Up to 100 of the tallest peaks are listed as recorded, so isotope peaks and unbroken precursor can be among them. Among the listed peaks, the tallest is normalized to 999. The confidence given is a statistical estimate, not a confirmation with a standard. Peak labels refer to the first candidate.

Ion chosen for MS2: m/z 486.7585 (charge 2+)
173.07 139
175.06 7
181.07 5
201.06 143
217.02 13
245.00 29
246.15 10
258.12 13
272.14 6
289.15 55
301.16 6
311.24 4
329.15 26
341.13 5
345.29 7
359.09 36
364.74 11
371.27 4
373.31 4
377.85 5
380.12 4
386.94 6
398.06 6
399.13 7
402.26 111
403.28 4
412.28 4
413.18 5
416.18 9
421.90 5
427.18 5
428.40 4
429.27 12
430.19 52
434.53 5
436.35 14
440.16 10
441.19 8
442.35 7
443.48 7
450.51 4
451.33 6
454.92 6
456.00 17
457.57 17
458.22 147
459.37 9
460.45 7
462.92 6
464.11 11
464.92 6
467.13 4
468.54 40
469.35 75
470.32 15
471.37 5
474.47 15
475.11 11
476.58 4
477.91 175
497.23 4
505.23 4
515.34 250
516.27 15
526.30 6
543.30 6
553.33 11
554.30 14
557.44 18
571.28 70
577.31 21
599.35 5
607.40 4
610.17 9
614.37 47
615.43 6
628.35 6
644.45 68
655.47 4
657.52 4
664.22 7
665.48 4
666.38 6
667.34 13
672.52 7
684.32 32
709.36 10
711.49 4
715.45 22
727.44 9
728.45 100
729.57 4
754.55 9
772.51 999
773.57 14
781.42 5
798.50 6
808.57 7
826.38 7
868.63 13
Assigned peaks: y_2 +NR at 289.15, y_3 +L at 402.26, y_4 +L at 515.34, y_5 +V at 614.37, y_6 +N at 728.45, b_2 +DE at 245.00, b_3 +N at 359.09, b_4 +V at 458.22, b_5 +L at 571.28, b_6 +L at 684.32, a_4 at 430.19, prec-H2O(2+) at 477.91, y_3 M+1 at 403.28, b_4 M+1 at 459.37, y_4 M+1 at 516.27, y_5 M+1 at 615.43, y_6 M+1 at 729.57
Hits:
#1 DENVLLNR - almost certain
Molecular formula: C40H69N13O15
Calculated monoisotopic mass: 971.5036 Da
Precursor error: -1.2 ppm
Cleavages seen: 5 of 7
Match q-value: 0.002
Residues the ladder does not order: D1-E2, N7-R8

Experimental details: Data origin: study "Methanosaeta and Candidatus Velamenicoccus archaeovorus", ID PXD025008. Conditions of this sample: run type: fraction series; organism: Methanosaeta and Candidatus Velamenicoccus archaeovorus (enrichment culture); material: cells; medium: methanogenic medium with limonene as carbon source; extract: 10 000 S pellet (10kS cells); fraction: gel slice 02. Digested with trypsin. Instrument: LTQ Orbitrap Velos (fragmentation by CID). Expect fragment mass errors of up to 0.5 m/z.